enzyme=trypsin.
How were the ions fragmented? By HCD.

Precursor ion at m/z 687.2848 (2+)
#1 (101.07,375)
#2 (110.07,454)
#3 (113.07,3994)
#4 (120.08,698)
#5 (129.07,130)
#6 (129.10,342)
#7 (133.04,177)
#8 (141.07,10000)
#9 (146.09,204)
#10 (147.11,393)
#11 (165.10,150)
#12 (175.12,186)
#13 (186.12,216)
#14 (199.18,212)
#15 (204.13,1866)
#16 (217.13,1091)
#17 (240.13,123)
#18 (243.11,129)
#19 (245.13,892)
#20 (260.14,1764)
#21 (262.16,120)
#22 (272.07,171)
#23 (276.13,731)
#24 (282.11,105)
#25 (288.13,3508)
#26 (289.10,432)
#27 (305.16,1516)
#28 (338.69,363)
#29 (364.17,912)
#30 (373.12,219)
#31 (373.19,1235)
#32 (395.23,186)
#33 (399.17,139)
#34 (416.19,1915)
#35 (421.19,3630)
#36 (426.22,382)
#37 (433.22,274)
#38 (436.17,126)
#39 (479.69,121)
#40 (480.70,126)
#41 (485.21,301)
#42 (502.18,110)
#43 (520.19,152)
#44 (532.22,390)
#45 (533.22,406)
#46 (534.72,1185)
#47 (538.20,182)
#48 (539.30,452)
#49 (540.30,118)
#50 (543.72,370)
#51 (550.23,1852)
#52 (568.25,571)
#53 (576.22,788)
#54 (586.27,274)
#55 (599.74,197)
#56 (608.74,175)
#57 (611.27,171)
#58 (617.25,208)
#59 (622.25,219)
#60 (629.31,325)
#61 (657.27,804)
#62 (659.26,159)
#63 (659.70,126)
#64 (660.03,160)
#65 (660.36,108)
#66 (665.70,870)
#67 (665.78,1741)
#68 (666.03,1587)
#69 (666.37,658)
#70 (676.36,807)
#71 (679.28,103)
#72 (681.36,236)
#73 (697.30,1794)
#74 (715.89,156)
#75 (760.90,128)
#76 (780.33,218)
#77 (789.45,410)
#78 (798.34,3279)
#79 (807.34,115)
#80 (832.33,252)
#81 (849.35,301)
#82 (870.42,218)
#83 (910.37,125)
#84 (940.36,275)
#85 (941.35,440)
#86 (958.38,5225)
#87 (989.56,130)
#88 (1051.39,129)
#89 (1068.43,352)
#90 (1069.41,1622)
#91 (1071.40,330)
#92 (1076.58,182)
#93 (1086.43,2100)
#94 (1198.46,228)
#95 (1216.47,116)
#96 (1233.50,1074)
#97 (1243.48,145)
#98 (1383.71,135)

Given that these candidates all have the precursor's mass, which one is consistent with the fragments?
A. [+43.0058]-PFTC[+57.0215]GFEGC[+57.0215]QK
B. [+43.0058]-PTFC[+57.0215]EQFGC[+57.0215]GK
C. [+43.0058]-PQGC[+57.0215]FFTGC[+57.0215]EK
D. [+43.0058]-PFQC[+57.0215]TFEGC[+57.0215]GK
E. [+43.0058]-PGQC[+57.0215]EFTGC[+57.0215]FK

Answer: D
Matching the b and y ions to the spectrum gives 7 for A, 8 for B, 4 for C, 17 for D and 4 for E.

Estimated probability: 0.99
Matched peaks: [(101.07, "imm. Q"), (113.07, "a_1"), (120.08, "imm. F"), (129.10, "y_1-H2O"), (133.04, "imm. C(cam)"), (141.07, "b_1"), (147.11, "y_1"), (186.12, "y_2-H2O"), (204.13, "y_2"), (260.14, "a_2"), (276.13, "int FQ"), (288.13, "b_2"), (289.10, "int QC[+57.0215]"), (364.17, "y_3"), (399.17, "b_3-NH3"), (416.19, "b_3"), (421.19, "y_4"), (436.17, "int FQC[+57.0215]"), (479.69, "y_8^2"), (532.22, "y_5-H2O"), (534.72, "y_9-H2O^2"), (538.20, "int C[+57.0215]TFE"), (543.72, "y_9^2"), (550.23, "y_5"), (576.22, "b_4"), (608.74, "y_10-NH3^2"), (617.25, "y_10^2"), (659.26, "b_5-H2O"), (679.28, "y_6-H2O"), (697.30, "y_6"), (780.33, "y_7-H2O"), (798.34, "y_7"), (940.36, "y_8-H2O"), (941.35, "y_8-NH3"), (958.38, "y_8"), (1068.43, "y_9-H2O"), (1069.41, "y_9-NH3"), (1086.43, "y_9"), (1216.47, "y_10-NH3"), (1233.50, "y_10")]